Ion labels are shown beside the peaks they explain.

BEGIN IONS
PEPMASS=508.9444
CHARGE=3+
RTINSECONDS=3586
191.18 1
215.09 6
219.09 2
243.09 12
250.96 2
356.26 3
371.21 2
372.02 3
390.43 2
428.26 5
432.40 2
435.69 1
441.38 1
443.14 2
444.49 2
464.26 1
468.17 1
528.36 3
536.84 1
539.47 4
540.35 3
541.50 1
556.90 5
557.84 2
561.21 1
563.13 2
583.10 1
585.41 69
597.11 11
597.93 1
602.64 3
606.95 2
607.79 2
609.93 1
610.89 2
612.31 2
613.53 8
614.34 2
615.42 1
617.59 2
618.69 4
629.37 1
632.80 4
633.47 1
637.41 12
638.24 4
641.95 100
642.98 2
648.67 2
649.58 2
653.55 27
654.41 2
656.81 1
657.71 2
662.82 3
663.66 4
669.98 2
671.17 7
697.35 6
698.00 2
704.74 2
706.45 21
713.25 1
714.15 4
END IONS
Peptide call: no peptide assigned
Neutral mass: 1523.811 Da

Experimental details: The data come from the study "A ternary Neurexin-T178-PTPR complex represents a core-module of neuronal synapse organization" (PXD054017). The study's record names Mus musculus and Rattus norvegicus. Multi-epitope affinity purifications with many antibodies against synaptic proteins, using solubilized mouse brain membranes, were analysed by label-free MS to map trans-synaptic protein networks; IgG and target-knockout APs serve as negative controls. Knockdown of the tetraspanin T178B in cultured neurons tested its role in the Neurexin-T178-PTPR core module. Experimental condition: material: brain membrane fraction; treatment: affinity purification with anti-GBRA1; method: Orbitrap Elite, CID top10. Digestion: trypsin. Fragment masses are of low resolution, good to about 0.5 m/z.